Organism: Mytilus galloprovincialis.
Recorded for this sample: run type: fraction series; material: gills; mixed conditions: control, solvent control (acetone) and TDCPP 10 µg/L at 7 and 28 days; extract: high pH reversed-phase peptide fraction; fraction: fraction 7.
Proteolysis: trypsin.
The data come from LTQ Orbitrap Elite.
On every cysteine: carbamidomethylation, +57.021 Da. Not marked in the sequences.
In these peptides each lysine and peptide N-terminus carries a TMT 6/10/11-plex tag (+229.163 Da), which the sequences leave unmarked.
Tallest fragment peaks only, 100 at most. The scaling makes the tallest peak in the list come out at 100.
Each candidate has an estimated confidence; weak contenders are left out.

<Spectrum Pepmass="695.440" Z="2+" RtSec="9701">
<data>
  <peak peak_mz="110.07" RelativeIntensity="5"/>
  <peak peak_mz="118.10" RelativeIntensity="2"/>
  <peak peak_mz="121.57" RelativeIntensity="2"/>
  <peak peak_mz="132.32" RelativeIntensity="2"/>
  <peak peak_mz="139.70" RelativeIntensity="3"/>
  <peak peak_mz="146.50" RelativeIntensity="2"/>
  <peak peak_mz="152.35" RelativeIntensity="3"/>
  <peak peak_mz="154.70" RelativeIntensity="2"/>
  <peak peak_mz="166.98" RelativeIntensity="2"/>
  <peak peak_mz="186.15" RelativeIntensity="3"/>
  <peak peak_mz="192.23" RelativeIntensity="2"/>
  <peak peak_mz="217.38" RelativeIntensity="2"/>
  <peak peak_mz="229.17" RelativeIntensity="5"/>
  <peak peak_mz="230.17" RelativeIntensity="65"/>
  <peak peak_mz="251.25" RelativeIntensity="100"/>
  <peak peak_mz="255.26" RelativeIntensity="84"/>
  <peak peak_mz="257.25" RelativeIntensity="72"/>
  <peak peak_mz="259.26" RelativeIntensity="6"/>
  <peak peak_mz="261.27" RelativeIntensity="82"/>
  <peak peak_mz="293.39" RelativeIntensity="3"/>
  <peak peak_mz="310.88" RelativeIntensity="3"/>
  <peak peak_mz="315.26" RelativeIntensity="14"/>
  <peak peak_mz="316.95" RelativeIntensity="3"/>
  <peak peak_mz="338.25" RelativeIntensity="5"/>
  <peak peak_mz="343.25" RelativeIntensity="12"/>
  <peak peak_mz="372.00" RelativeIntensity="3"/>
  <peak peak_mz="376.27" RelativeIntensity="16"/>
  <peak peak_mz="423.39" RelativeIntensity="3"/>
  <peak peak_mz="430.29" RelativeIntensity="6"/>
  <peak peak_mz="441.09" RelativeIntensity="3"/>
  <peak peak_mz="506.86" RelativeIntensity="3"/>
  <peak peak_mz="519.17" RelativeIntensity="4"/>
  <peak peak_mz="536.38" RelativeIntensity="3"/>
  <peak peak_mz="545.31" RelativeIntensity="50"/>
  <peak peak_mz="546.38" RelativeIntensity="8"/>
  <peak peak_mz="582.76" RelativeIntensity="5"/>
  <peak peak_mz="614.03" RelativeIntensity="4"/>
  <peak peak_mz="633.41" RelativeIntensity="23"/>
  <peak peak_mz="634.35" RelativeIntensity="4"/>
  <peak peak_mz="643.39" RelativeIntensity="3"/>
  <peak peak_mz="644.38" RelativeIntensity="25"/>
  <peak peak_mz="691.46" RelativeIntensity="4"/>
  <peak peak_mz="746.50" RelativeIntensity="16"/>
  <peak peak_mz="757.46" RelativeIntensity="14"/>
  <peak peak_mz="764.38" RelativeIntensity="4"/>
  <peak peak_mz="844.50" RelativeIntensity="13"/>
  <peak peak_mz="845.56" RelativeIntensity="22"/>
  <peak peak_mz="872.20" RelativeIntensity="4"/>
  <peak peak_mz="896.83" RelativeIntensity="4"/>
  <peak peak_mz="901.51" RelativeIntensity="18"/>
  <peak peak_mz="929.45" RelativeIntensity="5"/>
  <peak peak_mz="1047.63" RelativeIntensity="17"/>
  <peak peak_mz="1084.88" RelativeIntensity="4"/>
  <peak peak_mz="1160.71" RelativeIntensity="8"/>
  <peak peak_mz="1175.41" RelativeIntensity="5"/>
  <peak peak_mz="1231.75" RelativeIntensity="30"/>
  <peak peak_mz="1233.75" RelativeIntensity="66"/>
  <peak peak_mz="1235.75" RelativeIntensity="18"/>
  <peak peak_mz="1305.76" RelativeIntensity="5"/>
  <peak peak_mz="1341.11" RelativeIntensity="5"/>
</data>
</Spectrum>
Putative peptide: LSDVLSGLK - high
Mods: only the fixed ones
Chemical formula: C57[13C]8H114N12[15N]2O18
Matched intensity: 35%
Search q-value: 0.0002
Organism: Mytilus galloprovincialis
Order not shown by the fragments: none
Explained peaks: 230.17 intact tag, 315.26 a1, 343.25 b1, 376.27 y1, 430.29 b2, 545.31 b3, 546.38 y3, 633.41 y4, 644.38 b4, 746.50 y5, 757.46 b5, 844.50 b6, 845.56 y6, 901.51 b7, 1047.63 y8